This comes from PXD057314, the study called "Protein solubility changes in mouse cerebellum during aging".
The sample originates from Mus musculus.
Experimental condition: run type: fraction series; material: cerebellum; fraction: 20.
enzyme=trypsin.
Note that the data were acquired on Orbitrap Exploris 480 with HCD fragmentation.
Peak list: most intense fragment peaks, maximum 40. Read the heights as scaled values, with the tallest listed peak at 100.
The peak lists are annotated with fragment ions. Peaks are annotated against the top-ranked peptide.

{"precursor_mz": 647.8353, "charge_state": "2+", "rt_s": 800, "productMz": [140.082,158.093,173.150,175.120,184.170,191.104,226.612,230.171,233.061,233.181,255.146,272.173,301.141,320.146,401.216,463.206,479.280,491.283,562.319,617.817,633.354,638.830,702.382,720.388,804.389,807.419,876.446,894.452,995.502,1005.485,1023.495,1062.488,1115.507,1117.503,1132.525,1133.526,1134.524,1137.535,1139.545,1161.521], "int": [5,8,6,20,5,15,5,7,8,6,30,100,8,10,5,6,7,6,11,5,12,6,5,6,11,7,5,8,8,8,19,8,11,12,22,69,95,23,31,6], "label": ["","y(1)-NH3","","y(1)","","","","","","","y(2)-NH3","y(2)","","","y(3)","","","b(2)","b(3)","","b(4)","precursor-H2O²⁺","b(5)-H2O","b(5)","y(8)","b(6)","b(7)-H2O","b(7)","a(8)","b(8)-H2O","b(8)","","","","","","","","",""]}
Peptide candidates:
1. [+304.2071]-GEAASSSEPR (almost certain)
Monoisotopic mass: 1293.6485 Da
Mass error: +5.8 ppm
From protein: E3 ubiquitin-protein ligase Praja-1 (Pja1, O55176)
Organism: Mus musculus
Measured neutral mass: 1293.656 Da
Residues whose order the peaks leave open: G1-E2